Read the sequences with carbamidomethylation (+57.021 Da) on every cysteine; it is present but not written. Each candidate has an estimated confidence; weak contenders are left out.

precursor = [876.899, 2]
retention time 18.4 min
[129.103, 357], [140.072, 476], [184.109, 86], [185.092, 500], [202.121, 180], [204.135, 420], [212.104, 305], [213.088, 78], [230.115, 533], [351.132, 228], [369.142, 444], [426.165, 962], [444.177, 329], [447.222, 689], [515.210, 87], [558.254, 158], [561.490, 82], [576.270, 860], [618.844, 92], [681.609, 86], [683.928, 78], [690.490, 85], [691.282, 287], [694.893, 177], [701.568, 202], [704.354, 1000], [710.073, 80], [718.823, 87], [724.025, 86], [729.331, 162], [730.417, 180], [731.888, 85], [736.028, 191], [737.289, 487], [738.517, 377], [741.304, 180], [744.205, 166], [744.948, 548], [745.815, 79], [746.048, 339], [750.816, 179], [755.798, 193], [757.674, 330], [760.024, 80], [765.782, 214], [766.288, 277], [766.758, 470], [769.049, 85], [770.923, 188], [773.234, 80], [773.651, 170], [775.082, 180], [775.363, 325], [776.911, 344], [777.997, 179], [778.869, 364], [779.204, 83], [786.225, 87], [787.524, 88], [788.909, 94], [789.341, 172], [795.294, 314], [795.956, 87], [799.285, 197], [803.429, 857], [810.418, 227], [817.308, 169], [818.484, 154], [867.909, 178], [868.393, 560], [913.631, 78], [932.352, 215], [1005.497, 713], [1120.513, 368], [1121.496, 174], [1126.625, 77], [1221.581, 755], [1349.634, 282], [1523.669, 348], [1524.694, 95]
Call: QTSSGATDSDVKENEGK
Confidence in the match: 99%
Runners-up: -
Theoretical neutral mass: 1751.7810 Da | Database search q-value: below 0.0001 | Order not fixed by the main ion series: Q1-T2, G5-A6, S9-D10, N14-E15, G16-K17
What each peak is: 204.135 -> y2 | 447.222 -> y4 | 576.270 -> y5 | 704.354 -> y6 | 803.429 -> y7 | 1005.497 -> y9 | 1120.513 -> y10 | 1221.581 -> y11 | 1349.634 -> y13 | 718.823 -> y14^2 | 1523.669 -> y15 | 230.115 -> b2 | 129.103 -> y1-H2O | 558.254 -> y5-H2O | 212.104 -> b2-H2O | 213.088 -> b2-NH3 | 444.177 -> b5-NH3 | 515.210 -> b6-NH3 | 932.352 -> b10-H2O | 202.121 -> a2 | 867.909 -> prec-H2O^2 | 868.393 -> prec-NH3^2

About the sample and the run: Origin (species): Arabidopsis thaliana. The sample: strain: Col-0; material: roots; treatment: naphthyl acetic acid; dose: 5 µM; time: 3 days after treatment (17 days growth); medium: 0.3x Murashige and Skoog, 1% sucrose, liquid; extract: anti-GFP co-immunoprecipitation of crosslinked microsomes. Enzyme: trypsin. These spectra were measured on Q Exactive.